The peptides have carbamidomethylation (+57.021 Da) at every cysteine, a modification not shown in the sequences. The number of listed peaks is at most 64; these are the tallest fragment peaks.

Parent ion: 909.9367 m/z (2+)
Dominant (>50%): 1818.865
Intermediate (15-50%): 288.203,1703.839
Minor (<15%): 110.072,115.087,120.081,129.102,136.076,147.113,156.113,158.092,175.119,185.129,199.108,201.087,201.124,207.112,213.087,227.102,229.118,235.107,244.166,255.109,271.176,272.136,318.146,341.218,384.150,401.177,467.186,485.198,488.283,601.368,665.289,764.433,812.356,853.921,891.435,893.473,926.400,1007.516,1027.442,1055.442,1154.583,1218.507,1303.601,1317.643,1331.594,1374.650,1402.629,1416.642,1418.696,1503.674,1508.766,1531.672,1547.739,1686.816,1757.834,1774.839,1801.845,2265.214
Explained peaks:
* 175.119 = y1
* 288.203 = y2
* 488.283 = y4
* 601.368 = y5
* 764.433 = y6
* 893.473 = y7
* 1007.516 = y8
* 1154.583 = y9
* 1317.643 = y10
* 1418.696 = y11
* 1547.739 = y12
* 1703.839 = y13
* 272.136 = b2
* 401.177 = b3
* 665.289 = b5
* 812.356 = b6
* 926.400 = b7
* 1055.442 = b8
* 1218.507 = b9
* 1331.594 = b10
* 1402.629 = b11
* 1531.672 = b12
* 158.092 = y1-17
* 271.176 = y2-17
* 1686.816 = y13-17
* 255.109 = b2-17
* 384.150 = b3-17
* 485.198 = b4-17
* 1027.442 = a8
* 1303.601 = a10
* 1503.674 = a12
* 1818.865 = p
* 185.129 = internal-LA
* 201.087 = internal-AE
* 120.081 = imm F
* 136.076 = imm Y
Assignment: DRETYFNEYLAELR 99%
Modifications: none; Theoretical neutral mass: 1817.8584 Da; Precursor error: +0.2 ppm; Matched intensity: 83%; Bonds covered: 13 of 13; Protein: Transcription elongation regulator 1 (LOC118278570, A0A9R0E6I0); Protein positions: 878-891; Species: Spodoptera frugiperda; Order taken from the database: none

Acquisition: The study covers Spodoptera frugiperda and Trichoplusia ni. Enzymatic digestion was performed using trypsin. Processing: isotope clusters collapsed and converted to charge 1; other peaks left as measured.